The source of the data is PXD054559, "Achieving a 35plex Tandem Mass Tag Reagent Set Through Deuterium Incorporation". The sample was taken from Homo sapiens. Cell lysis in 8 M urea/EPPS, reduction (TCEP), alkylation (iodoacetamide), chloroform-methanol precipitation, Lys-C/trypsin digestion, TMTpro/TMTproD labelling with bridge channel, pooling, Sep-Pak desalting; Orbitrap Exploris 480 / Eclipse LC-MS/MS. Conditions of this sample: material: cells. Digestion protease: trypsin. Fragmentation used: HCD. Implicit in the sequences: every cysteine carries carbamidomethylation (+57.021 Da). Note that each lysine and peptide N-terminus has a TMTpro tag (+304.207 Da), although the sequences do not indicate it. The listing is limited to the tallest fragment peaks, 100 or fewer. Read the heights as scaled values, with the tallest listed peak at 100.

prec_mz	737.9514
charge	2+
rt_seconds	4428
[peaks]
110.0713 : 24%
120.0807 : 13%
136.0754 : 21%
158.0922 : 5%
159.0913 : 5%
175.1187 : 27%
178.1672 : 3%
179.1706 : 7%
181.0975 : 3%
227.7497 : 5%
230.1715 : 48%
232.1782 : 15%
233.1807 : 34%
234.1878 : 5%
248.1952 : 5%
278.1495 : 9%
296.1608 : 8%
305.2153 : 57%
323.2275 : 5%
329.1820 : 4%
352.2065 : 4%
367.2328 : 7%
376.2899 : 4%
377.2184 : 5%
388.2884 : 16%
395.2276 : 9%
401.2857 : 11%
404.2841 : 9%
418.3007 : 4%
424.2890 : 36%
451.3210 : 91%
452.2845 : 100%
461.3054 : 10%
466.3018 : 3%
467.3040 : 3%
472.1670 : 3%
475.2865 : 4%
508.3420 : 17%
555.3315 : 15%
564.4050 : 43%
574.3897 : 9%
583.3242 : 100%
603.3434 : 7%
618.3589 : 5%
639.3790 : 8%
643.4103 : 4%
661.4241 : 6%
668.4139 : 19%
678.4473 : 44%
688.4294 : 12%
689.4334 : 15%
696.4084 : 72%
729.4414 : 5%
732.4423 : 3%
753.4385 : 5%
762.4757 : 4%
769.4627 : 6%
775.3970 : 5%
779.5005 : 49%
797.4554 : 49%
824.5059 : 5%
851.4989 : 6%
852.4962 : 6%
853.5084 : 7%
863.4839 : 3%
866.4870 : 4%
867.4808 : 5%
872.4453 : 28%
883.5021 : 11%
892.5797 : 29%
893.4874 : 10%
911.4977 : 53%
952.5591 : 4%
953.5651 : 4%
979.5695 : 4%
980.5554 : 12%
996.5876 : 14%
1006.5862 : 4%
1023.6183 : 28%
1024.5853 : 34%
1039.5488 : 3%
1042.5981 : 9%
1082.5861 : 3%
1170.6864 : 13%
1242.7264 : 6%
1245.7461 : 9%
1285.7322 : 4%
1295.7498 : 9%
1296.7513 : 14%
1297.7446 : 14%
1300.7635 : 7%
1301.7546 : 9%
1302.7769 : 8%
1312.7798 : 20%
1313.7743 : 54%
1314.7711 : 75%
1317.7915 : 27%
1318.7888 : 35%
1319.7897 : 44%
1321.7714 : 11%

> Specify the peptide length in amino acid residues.
Residue count: 7.

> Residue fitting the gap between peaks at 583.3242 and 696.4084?
The two peaks differ by 113.0842; this matches leucine or isoleucine (L/I), residue mass 113.0841.

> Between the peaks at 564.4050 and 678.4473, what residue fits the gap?
The gap comes to 114.0423. The residue that fits is asparagine (N), residue mass 114.0429.

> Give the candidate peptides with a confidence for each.
FMLTNLK (confidence 0.99)

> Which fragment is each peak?
120.08 [imm. F] | 305.22 [whole tag] | 329.18 [internal LTN] | 424.29 [a1] | 451.32 [y1] | 452.28 [b1] | 555.33 [a2] | 564.41 [y2] | 583.32 [b2] | 661.42 [y3-NH3] | 668.41 [a3] | 678.45 [y3] | 696.41 [b3] | 729.44 [prec-NH3++] | 762.48 [y4-NH3] | 769.46 [a4] | 779.50 [y4] | 797.46 [b4] | 883.50 [a5] | 892.58 [y5] | 893.49 [b5-H2O] | 911.50 [b5] | 996.59 [a6] | 1023.62 [y6] | 1024.59 [b6]

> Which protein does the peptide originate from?
Beclin-1 (BECN1, Q14457), residues 431 to 437.

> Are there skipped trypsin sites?
Missed sites: 0.

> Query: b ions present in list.
b1, b2, b3, b4, b5 and b6.